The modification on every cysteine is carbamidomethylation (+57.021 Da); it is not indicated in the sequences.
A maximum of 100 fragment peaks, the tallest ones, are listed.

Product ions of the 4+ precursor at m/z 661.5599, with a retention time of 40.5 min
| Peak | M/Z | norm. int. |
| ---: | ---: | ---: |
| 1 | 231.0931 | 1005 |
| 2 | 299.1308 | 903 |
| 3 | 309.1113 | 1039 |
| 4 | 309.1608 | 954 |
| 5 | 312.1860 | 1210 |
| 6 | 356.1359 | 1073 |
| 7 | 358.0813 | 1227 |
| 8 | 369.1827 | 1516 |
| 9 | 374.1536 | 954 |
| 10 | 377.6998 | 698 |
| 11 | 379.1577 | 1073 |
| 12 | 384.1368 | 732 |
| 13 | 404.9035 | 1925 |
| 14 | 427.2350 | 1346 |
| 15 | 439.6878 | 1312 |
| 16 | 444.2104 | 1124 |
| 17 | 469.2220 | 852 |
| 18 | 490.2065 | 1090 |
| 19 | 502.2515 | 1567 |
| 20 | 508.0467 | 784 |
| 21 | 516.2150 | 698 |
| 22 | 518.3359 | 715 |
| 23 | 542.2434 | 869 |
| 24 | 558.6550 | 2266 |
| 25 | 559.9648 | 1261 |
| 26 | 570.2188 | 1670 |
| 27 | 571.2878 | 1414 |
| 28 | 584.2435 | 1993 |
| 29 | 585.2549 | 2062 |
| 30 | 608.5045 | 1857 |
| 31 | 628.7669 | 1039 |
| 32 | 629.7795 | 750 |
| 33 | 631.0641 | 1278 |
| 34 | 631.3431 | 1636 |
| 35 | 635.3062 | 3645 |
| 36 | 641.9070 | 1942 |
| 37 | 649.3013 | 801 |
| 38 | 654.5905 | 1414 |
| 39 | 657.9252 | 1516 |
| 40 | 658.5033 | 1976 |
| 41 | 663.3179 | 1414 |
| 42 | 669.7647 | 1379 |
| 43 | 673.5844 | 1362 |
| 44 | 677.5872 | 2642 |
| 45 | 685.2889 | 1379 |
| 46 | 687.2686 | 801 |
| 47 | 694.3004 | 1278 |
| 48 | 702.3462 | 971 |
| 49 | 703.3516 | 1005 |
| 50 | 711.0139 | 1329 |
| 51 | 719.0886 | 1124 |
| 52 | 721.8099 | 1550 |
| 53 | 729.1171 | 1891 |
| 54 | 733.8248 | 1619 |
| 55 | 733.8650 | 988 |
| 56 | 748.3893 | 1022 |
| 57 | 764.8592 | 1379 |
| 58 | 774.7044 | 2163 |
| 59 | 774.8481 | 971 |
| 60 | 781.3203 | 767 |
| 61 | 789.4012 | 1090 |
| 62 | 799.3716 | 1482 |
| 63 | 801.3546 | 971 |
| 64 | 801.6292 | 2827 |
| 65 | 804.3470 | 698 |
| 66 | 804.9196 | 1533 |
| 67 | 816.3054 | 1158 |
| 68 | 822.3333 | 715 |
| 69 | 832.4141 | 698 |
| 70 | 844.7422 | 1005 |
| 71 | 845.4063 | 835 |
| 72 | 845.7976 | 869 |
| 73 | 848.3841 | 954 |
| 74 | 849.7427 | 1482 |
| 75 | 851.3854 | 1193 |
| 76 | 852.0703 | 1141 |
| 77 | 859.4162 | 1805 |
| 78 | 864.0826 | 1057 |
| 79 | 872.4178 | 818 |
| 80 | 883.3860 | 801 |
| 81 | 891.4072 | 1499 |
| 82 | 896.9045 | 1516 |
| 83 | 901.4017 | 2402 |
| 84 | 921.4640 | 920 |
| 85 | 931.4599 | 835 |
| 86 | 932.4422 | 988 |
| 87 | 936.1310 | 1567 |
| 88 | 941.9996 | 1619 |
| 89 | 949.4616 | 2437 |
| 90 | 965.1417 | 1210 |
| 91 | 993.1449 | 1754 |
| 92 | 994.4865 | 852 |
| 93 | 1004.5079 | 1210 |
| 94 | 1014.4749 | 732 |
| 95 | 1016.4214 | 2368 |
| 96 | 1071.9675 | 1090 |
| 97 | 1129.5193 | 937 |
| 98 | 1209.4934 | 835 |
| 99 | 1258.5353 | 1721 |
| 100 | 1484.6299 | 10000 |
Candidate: KLDDYLNSPLPEEIDTNTHGDEK (prob. 99%)
PTMs: none
Matched intensity: 31%
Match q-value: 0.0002
Source protein: Chloride intracellular channel protein 5 (Clic5, Q8BXK9)
Protein's organism: Mus musculus
Order not fixed by the main ion series: K1-L2, D3-Y5, T16-T18, H19-K23
Annotated peaks: 374.15 y3-NH3; 444.21 internal IDTN; 571.29 b10-H2O^2; 585.25 y5; 629.78 y11^2; 635.31 b5; 685.29 y12-H2O^2; 694.30 y12^2; 733.82 y13-H2O^2; 748.39 b6; 799.37 y14^2; 801.35 y21^3; 845.41 b7-NH3; 883.39 y8-H2O; 891.41 y16^2; 901.40 y8; 921.46 a8; 931.46 b8-H2O; 932.44 b8-NH3; 949.46 b8; 1016.42 y9; 1129.52 y10; 1258.54 y11; 1484.63 y13

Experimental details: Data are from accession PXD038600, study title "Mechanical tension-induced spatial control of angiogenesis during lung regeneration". Origin (species): Mus musculus. The sample: strain: C57BL/6; material: lung; extract: extracellular matrix. Enzyme used for proteolysis: trypsin. Spectrometer: Q Exactive HF.